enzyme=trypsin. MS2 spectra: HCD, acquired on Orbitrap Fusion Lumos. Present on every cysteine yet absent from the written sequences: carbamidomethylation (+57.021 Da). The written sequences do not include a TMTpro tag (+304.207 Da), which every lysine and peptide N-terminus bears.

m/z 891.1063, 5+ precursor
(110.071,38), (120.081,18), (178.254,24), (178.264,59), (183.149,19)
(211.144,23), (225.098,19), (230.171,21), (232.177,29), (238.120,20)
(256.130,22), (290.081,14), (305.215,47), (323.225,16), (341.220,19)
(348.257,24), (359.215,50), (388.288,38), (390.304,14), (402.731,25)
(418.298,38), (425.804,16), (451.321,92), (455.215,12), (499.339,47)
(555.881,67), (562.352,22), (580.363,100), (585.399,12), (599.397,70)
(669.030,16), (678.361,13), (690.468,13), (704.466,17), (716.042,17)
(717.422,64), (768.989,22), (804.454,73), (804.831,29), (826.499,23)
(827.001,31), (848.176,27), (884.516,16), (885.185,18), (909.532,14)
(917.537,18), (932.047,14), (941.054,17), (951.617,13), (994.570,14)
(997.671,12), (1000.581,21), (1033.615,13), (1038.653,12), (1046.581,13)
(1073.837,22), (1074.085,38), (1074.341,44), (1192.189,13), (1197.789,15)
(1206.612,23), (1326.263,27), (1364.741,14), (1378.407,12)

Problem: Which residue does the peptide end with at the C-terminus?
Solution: It is lysine (K).

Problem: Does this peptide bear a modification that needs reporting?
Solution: No.

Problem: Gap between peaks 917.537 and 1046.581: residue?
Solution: The match is glutamate (E): gap 129.044, residue mass 129.043.

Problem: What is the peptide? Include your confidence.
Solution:
1. LKFISPLEDQTVKEGQTATFVCELSHEK: 0.90

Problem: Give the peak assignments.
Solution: 451.321: y1 +K, 580.363: y2 +E, 717.422: y3 +H, 359.215: y3^2, 804.454: y4 +S, 402.731: y4^2, 917.537: y5 +L, 1046.581: y6 +E, 1206.612: y7 +C, 418.298: b1 +L, 425.804: b2^2 +K, 997.671: b3 +F, 499.339: b3^2, 555.881: b4^2 +I, 1197.789: b5 +S, 599.397: b5^2, 704.466: b7^2 +PL, 768.989: b8^2 +E, 826.499: b9^2 +D, 941.054: b11^2 +QT, 804.831: b13^3 +VK, 909.532: b16^3 +EGQ, 1000.581: b19^3 +TAT, 562.352: y2-H2O, 932.047: b11-H2O^2, 390.304: a1, 183.149: internal PL-CO, 211.144: internal PL, 225.098: internal SH, 290.081: internal CE, 455.215: internal PLED, 110.071: H immonium, 120.081: F immonium, 305.215: tag ion, 827.001: b9^2 M+1

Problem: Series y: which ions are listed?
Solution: y1, y2, y3, y4, y5, y6 and y7.

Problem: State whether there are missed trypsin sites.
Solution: Number missed: 2, directly after K2 and K13.

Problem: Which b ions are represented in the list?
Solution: b1, b2, b3, b4, b5, b7, b8, b9, b11, b13, b16 and b19.

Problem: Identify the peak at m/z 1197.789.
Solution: Peak m/z 1197.789 -> b5: the first 5 residues (LKFIS), charge 1+.